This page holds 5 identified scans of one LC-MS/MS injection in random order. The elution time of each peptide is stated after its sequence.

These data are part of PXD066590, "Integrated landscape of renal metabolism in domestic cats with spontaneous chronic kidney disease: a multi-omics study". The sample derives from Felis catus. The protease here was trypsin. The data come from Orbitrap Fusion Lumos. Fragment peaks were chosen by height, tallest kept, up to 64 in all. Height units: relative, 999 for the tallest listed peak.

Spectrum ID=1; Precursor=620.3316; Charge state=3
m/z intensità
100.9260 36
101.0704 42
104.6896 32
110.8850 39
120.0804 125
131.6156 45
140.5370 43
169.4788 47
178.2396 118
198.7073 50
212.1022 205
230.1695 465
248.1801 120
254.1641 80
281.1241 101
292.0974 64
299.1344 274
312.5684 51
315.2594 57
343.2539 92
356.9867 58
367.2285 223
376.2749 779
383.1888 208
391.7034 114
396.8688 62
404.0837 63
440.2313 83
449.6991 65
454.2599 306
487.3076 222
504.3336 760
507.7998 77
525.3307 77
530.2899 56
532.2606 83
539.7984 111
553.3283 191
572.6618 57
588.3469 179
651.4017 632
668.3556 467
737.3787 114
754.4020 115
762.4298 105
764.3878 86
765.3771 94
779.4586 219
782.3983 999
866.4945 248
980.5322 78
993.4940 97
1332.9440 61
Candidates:
#1 [TMT6plex]-HSVN[Deamidated]NPNSQFQK[TMT6plex], probability 98%
Peak identities: 376.2749 y1, 504.3336 y2, 651.4017 y3, 779.4586 y4, 866.4945 y5, 980.5322 y6, 367.2285 b1, 454.2599 b2, 553.3283 b3, 668.3556 b4, 782.3983 b5, 391.7034 b5^2+, 440.2313 b6^2+, 993.4940 b7, 487.3076 y2-NH3, 762.4298 y4-NH3, 530.2899 y7-H2O^2+, 764.3878 b5-H2O, 765.3771 b5-NH3, 383.1888 b5-NH3^2+, 525.3307 a3, 754.4020 a5, 212.1022 internal NP, 281.1241 internal PNS-H2O, 299.1344 internal PNS, 101.0704 imm(Q), 120.0804 imm(F), 230.1695 intact tag
RT: 27.4 min

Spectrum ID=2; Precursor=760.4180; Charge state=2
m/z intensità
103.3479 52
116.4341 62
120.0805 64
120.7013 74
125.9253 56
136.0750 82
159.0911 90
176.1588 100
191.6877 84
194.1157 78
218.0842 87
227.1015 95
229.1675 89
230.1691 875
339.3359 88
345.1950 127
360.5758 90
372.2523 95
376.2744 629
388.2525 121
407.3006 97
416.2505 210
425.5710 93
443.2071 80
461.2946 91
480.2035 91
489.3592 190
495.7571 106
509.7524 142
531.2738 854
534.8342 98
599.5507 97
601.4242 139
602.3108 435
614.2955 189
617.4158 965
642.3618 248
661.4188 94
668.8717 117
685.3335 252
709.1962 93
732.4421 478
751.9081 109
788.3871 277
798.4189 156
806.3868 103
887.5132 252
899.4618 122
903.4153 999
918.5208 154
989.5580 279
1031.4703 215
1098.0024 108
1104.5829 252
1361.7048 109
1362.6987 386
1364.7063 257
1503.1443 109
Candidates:
#1 [TMT6plex]-WDAWN[Deamidated]QLK[TMT6plex], probability 99%
Peak identities: 376.2744 y1, 489.3592 y2, 617.4158 y3, 732.4421 y4, 918.5208 y5, 989.5580 y6, 1104.5829 y7, 416.2505 b1, 531.2738 b2, 602.3108 b3, 788.3871 b4, 903.4153 b5, 1031.4703 b6, 388.2525 a1, 751.9081 prec-NH3^2+, 159.0911 imm(W), 230.1691 intact tag
RT: 127.4 min

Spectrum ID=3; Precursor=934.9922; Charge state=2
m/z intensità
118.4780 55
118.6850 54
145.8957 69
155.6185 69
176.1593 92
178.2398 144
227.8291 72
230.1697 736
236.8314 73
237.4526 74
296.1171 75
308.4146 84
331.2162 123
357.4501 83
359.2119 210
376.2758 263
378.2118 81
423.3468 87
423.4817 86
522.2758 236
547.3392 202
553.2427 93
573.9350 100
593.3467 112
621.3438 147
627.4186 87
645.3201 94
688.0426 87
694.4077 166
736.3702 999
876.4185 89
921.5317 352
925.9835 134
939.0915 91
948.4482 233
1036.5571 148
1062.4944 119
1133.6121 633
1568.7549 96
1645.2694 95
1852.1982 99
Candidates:
#1 [TMT6plex]-EYVDPN[Deamidated]NIFGNK[TMT6plex], probability 99%
Peak identities: 376.2758 y1, 547.3392 y3, 694.4077 y4, 921.5317 y6, 1036.5571 y7, 1133.6121 y8, 359.2119 b1, 522.2758 b2, 621.3438 b3, 736.3702 b4, 948.4482 b6, 1062.4944 b7, 331.2162 a1, 593.3467 a3, 925.9835 prec-H2O^2+, 230.1697 intact tag
RT: 120.2 min

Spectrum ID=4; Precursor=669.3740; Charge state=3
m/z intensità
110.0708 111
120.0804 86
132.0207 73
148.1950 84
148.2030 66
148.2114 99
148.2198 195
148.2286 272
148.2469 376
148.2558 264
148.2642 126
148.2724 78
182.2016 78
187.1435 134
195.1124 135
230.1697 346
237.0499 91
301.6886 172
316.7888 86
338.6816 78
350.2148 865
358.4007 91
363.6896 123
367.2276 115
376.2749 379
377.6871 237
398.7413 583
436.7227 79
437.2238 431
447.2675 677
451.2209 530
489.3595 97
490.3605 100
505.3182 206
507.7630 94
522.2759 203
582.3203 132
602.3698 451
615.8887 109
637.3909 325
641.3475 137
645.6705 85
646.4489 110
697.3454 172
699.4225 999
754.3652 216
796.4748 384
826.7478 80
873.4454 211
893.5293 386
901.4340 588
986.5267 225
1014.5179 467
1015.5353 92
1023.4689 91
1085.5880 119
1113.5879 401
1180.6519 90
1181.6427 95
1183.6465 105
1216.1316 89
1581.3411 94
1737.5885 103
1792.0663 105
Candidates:
#1 [TMT6plex]-HSQN[Deamidated]GFIVPPPPEK[TMT6plex], probability 99%
Peak identities: 376.2749 y1, 505.3182 y2, 602.3698 y3, 301.6886 y3^2+, 699.4225 y4, 350.2148 y4^2+, 796.4748 y5, 398.7413 y5^2+, 893.5293 y6, 447.2675 y6^2+, 367.2276 b1, 582.3203 b3, 697.3454 b4, 754.3652 b5, 377.6871 b5^2+, 901.4340 b6, 451.2209 b6^2+, 1014.5179 b7, 507.7630 b7^2+, 1113.5879 b8, 873.4454 a6, 986.5267 a7, 1085.5880 a8, 195.1124 internal PP, 110.0708 imm(H), 120.0804 imm(F), 230.1697 intact tag
RT: 69.9 min

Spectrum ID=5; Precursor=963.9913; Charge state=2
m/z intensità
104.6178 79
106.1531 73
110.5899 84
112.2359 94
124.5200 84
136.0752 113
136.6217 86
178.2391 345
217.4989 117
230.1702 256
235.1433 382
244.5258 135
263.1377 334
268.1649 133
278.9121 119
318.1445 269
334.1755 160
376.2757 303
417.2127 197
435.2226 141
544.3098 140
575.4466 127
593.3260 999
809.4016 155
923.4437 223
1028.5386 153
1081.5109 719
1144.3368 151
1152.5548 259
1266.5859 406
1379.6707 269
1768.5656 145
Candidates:
#1 VYATILNAGTNTDGC[Carbamidomethyl]K[TMT6plex], probability 99%
Peak identities: 376.2757 y1, 593.3260 y3, 809.4016 y5, 923.4437 y6, 1081.5109 y8, 1152.5548 y9, 1266.5859 y10, 1379.6707 y11, 263.1377 b2, 334.1755 b3, 435.2226 b4, 417.2127 b4-H2O, 235.1433 a2, 136.0752 imm(Y), 230.1702 intact tag
RT: 70.1 min